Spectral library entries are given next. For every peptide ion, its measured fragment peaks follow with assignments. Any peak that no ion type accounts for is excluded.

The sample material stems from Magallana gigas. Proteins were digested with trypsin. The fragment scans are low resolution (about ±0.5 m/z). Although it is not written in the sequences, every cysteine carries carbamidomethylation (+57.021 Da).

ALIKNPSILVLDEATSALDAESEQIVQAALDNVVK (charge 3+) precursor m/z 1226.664
574.47 (rel. 22.6)[y5] 687.61 (rel. 34.0)[y6] 758.66 (rel. 34.1)[y7]
829.53 (rel. 36.9)[y8] 957.59 (rel. 44.5)[y9] 1056.65 (rel. 89.4)[y10]
1057.61 (rel. 22.6)[y10 isotope] 1127.78 (rel. 25.0)[y22-H2O++ or y32+++] 1169.74 (rel. 26.1)[y11]
1191.40 (rel. 46.6)[b23++] 1297.75 (rel. 40.2)[y12] 1298.75 (rel. 35.7)[y12 isotope]
1312.07 (rel. 100.0)[b25++] 1361.66 (rel. 35.2)[b26++] 1425.55 (rel. 71.3)[b27++]
1451.79 (rel. 32.1)[b28-H2O++] 1461.00 (rel. 80.2)[b28++] 1496.22 (rel. 22.2)[b29++]
1513.68 (rel. 77.3)[y14] 1543.99 (rel. 28.6)[b30-H2O++] 1553.16 (rel. 58.6)[b30++]
1610.84 (rel. 65.6)[b31++] 1642.95 (rel. 48.0)[y15] 1717.19 (rel. 43.7)[b33++]
1766.85 (rel. 73.7)[b34++] 1828.93 (rel. 28.9)[y17]
Reliability: firm

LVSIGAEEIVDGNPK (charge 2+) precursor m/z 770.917
244.21 (rel. 10.7)[y2] 358.27 (rel. 12.1)[y3] 395.35 (rel. 11.4)[b4-H2O]
415.37 (rel. 24.7)[y4] 530.30 (rel. 50.8)[y5] 531.33 (rel. 12.5)[y5 isotope]
621.58 (rel. 24.7)[y12++] 629.39 (rel. 45.8)[y6] 630.46 (rel. 14.8)[y6 isotope]
665.09 (rel. 100.0)[y13++] 742.51 (rel. 34.2)[y7] 743.51 (rel. 15.1)[y7 isotope]
762.17 (rel. 80.8)[parent-H2O++] 781.36 (rel. 10.6)[b8-H2O] 871.50 (rel. 45.7)[y8]
872.55 (rel. 17.2)[y8 isotope] 894.54 (rel. 18.5)[b9-H2O] 895.58 (rel. 11.5)[b9-H2O isotope]
912.54 (rel. 16.0)[b9] 993.59 (rel. 11.2)[b10-H2O] 1000.50 (rel. 41.8)[y9]
1001.47 (rel. 24.3)[y9 isotope] 1011.60 (rel. 21.5)[b10] 1012.61 (rel. 12.4)[b10 isotope]
1071.55 (rel. 31.6)[y10] 1072.52 (rel. 12.8)[y10 isotope] 1126.59 (rel. 18.3)[b11]
1127.61 (rel. 11.3)[b11 isotope] 1128.57 (rel. 93.4)[y11] 1129.58 (rel. 59.0)[y11 isotope]
1297.66 (rel. 29.9)[b13] 1298.66 (rel. 24.2)[b13 isotope] 1328.76 (rel. 25.8)[y13]
1329.69 (rel. 20.0)[y13 isotope]
Reliability: firm

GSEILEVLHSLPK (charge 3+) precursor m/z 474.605
145.12 (rel. 2.6)[b2] 256.15 (rel. 9.6)[b3-H2O] 274.26 (rel. 5.6)[b3]
347.87 (rel. 3.3)[y6++] 387.26 (rel. 10.5)[b4] 388.33 (rel. 2.0)[b4 isotope]
397.51 (rel. 11.7)[y7++] 420.79 (rel. 8.6)[y11-H2O+++ or b8++] 426.75 (rel. 10.8)[y11+++]
461.96 (rel. 32.3)[y8++] 468.72 (rel. 37.1)[parent-H2O+++] 500.28 (rel. 4.5)[b5]
518.48 (rel. 93.0)[y9++] 575.02 (rel. 82.0)[y10++] 581.38 (rel. 3.0)[y5]
639.58 (rel. 100.0)[y11++]
Reliability: firm